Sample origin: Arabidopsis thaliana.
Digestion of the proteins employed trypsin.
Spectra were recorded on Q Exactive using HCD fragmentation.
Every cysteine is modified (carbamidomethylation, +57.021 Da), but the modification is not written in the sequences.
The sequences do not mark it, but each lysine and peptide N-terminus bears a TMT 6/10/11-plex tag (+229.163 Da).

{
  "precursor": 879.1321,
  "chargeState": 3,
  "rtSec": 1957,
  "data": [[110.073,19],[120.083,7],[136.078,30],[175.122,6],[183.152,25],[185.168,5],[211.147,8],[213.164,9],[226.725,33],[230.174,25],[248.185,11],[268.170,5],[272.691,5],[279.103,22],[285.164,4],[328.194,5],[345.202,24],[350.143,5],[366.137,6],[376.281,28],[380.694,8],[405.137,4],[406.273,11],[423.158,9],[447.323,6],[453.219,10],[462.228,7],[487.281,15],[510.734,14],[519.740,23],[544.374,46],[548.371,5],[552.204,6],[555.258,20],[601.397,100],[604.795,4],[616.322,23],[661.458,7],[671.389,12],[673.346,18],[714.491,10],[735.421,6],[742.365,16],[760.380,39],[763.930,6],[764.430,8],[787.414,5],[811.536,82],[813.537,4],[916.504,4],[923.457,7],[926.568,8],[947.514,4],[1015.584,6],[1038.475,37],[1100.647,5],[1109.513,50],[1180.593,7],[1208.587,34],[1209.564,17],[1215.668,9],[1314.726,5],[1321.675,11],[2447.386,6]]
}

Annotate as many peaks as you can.
- 376.281: y1+ +K
- 447.323: y2+ +A
- 544.374: y3+ +P
- 272.691: y3++
- 601.397: y4+ +G
- 714.491: y5+ +I
- 811.536: y6+ +P
- 406.273: y6++
- 926.568: y7+ +D
- 1100.647: y9+ +SS
- 1215.668: y10+ +D
- 1314.726: y11+ +V
- 345.202: b1+ +N[+0.9840]
- 487.281: b3+ +AA
- 616.322: b4+ +E
- 673.346: b5+ +G
- 760.380: b6+ +S
- 923.457: b7+ +Y
- 1038.475: b8+ +D
- 1109.513: b9+ +A
- 1208.587: b10+ +V
- 1321.675: b11+ +I
- 742.365: b6-H2O+
- 1180.593: a10+
- 183.152: PI-CO internal
- 185.168: VI-CO internal
- 211.147: PI internal
- 213.164: VI internal
- 268.170: PIG internal
- 279.103: YD internal
- 328.194: IVD internal
- 350.143: YDA internal
- 366.137: SYD internal
- 405.137: DSSD internal
- 423.158: GSYD internal
- 136.078: Imm-Y
- 230.174: whole tag

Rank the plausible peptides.
N[+0.9840]AAEGSYDAVIVDSSDPIGPAK
Posterior probability: 0.99

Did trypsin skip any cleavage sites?
The peptide contains none.

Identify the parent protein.
Spermidine synthase 1 (SPDSYN1, Q9ZUB3), residues 189 to 210 (not unique: other genes encoding it, 2).

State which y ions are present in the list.
y1, y2, y3, y4, y5, y6, y7, y9, y10 and y11.

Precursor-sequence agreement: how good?
The computed m/z is 879.1216; the error is therefore +11.9 ppm.